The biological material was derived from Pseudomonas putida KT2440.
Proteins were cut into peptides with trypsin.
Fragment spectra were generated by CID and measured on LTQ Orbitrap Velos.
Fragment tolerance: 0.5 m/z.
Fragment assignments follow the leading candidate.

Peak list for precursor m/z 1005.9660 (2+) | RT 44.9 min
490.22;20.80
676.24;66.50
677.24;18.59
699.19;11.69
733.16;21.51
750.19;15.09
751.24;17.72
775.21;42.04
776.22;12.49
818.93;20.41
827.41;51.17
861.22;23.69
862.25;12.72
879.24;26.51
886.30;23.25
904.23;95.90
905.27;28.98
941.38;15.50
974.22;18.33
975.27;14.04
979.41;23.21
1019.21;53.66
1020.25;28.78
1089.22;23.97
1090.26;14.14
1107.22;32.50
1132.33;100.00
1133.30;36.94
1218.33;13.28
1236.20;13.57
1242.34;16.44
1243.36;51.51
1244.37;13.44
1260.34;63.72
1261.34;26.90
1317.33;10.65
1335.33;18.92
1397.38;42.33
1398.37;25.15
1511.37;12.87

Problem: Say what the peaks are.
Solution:
- 490.22: y4
- 676.24: y6
- 775.21: y7
- 904.23: y8
- 1019.21: y9
- 1132.33: y10
- 1260.34: y11
- 1397.38: y12
- 699.19: y12^2
- 1511.37: y13
- 827.41: y15^2
- 941.38: y17^2
- 751.24: b7
- 879.24: b8
- 1107.22: b10
- 1236.20: b11
- 1335.33: b12
- 886.30: y8-18
- 1242.34: y11-18
- 733.16: b7-18
- 861.22: b8-18
- 974.22: b9-18
- 1089.22: b10-18
- 1218.33: b11-18
- 1317.33: b12-18
- 677.24: y6+i
- 776.22: y7+i
- 905.27: y8+i
- 1020.25: y9+i
- 1133.30: y10+i
- 1261.34: y11+i
- 1398.37: y12+i

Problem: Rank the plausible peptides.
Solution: ELDAANHQLDEVGEEVSR (prob. 0.99)